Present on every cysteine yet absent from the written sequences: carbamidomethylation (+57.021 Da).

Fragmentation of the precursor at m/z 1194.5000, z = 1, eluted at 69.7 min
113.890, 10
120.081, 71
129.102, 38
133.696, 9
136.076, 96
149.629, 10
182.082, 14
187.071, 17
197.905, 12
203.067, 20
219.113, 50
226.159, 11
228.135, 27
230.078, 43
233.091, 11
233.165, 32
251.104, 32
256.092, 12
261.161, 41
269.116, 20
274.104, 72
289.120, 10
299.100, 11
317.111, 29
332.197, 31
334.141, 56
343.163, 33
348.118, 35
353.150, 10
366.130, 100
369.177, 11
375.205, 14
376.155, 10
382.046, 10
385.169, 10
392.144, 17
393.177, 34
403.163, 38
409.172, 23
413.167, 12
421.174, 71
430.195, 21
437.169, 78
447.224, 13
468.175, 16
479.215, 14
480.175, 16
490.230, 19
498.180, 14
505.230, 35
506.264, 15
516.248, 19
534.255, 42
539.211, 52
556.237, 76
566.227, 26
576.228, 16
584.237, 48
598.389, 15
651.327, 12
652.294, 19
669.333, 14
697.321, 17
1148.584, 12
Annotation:
- y1+ +Y, 182.082
- y2+ +S, 269.116
- y4+ +ND, 498.180
- b2+ +YS, 251.104
- b3+ +D, 366.130
- b4+ +A, 437.169
- b5+ +F, 584.237
- b6+ +L, 697.321
- y4-H2O+, 480.175
- b5-H2O+, 566.227
- a4+, 409.172
- internal SDA-H2O, 256.092
- internal SDA, 274.104
- internal NDS-H2O, 299.100
- internal NDS, 317.111
- internal AFL, 332.197
- internal DAF, 334.141
- internal LND, 343.163
- internal FLN, 375.205
- internal SDAF, 421.174
- internal LNDS, 430.195
- internal DAFL, 447.224
- internal FLND, 490.230
- immonium F, 120.081
- immonium Y, 136.076
Likeliest peptide: YSDAFLNDSY
ID confidence: 0.99
Formula: C54H71N11O20; Monoisotopic mass: 1193.4877 Da; Bonds covered: 7 of 9; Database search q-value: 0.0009; Precursor neutral mass: 1193.493 Da; Residues whose order the peaks leave open: Y1-S2, N7-D8

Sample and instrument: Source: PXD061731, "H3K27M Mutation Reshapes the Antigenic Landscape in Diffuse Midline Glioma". Taxonomy: Homo sapiens. No protease digestion was performed before the peptides were measured. Acquired on Orbitrap Exploris 480 with HCD.